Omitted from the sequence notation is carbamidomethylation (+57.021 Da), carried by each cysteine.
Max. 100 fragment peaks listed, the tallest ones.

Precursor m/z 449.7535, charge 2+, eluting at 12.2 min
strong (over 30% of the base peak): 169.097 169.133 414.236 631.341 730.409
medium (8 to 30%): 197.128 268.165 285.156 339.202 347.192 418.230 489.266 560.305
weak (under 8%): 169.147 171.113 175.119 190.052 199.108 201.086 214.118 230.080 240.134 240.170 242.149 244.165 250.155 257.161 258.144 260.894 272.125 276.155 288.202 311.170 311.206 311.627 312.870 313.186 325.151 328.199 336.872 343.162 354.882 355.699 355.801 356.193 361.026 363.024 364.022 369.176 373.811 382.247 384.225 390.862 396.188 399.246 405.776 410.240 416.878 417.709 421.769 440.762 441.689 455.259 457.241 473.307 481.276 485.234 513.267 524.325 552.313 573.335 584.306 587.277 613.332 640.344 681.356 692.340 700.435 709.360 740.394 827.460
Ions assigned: {"b2": 171.113, "a3": 240.170, "b3-H2O": 250.155, "b3": 268.165, "internal-EAA": 272.125, "internal-VPN": 311.170, "internal-NVE-H2O": 325.151, "internal-NVE": 343.162, "y7-H2O++": 355.699, "internal-VPNV": 410.240, "y8++": 414.236, "y4": 418.230, "b5": 481.276, "y6-H2O": 613.332, "y6": 631.341, "b7": 681.356, "y8": 827.460}
Candidates, best first:
1. AVPNVEAAK (confidence 0.65)

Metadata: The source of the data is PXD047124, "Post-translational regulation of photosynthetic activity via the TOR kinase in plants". The sample was prepared from Nicotiana benthamiana. Recorded for this sample: material: leaf; treatment: AZD-8055 (TOR inhibitor); dose: 10 µM. Peptides were generated by digestion with trypsin. Data were collected with HCD fragmentation on Q Exactive.